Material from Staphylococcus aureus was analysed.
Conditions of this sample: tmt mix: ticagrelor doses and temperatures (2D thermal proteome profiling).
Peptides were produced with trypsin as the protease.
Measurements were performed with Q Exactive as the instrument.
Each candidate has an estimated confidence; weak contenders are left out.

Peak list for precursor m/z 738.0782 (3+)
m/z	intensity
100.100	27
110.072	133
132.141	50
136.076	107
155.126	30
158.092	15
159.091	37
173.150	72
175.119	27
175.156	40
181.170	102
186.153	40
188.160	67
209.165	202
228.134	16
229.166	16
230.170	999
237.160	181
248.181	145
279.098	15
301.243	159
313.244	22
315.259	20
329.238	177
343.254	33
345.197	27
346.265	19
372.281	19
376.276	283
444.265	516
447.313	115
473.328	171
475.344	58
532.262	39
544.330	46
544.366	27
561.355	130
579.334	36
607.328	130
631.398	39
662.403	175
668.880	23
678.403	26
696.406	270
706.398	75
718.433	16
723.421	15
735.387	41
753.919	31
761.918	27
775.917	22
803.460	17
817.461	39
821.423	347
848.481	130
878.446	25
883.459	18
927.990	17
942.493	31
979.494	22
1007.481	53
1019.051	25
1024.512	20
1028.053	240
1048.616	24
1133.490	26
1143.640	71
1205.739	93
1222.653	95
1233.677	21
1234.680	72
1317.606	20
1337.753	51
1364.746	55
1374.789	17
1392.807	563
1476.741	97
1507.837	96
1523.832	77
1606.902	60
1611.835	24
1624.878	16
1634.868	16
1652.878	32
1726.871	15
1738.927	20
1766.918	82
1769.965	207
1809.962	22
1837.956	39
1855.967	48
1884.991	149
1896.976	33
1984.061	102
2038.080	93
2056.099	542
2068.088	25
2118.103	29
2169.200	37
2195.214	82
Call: (+229.16)-VDYVDGEK(+229.16)WTNAK(+229.16)
P(correct): 0.99
Modified residues: a TMT 6/10/11-plex tag on the N-terminus, a TMT 6/10/11-plex tag on K8 and a TMT 6/10/11-plex tag on K13; Calculated monoisotopic mass: 2211.2144 Da; Explained intensity: 45%; Stretches of unproven order: none
Fragment assignments:
136.076	imm Y
159.091	imm W
230.170	cleaved tag
301.243	a1
329.238	b1
376.276	y1
444.265	b2
447.313	y2
544.330	y3-NH3
561.355	y3
579.334	a3
607.328	b3
662.403	y4
678.403	a4
696.406	y8²⁺
706.398	b4
753.919	y9²⁺
775.917	b9²⁺
803.460	y10²⁺
821.423	b5
848.481	y5
878.446	b6
883.459	b11²⁺
942.493	y12²⁺
979.494	a7
1007.481	b7
1205.739	y6
1364.746	b8
1374.789	y8-NH3